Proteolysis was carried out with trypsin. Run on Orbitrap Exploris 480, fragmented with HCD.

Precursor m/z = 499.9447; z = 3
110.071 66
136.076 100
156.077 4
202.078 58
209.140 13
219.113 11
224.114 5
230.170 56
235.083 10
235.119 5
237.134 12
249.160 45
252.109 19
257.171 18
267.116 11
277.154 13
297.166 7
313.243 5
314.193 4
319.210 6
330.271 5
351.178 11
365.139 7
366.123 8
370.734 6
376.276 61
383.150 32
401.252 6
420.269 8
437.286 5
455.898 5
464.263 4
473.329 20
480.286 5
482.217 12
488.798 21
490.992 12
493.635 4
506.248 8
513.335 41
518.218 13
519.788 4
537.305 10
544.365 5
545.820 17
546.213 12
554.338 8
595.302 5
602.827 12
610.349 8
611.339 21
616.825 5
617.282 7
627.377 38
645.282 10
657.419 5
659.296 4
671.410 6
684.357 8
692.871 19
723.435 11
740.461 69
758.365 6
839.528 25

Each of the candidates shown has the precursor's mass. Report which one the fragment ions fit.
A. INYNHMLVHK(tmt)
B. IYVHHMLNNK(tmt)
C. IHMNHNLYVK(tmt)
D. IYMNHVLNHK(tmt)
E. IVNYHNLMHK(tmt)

Answer: D
b and y ions with a match: 4 for A, 4 for B, 2 for C, 16 for D and 4 for E.

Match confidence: confident, 99%
Peak assignments: 110.071 is imm. H, 136.076 is imm. Y, 209.140 is int. HV-CO, 224.114 is int. NH-CO, 230.170 is whole tag, 237.134 is int. HV, 249.160 is a2, 252.109 is int. NH, 257.171 is y2(2+), 277.154 is b2, 314.193 is y3(2+), 351.178 is int. NHV, 370.734 is y4(2+), 376.276 is y1, 383.150 is int. MNH, 420.269 is y5(2+), 464.263 is int. NHVL, 480.286 is y6-NH3(2+), 482.217 is int. MNHV, 488.798 is y6(2+), 513.335 is y2, 537.305 is y7-NH3(2+), 545.820 is y7(2+), 546.213 is int. YMNH, 602.827 is y8-NH3(2+), 610.349 is y3-NH3, 611.339 is y8(2+), 627.377 is y3, 659.296 is b5, 684.357 is y9-NH3(2+), 692.871 is y9(2+), 723.435 is y4-NH3, 740.461 is y4, 758.365 is b6, 839.528 is y5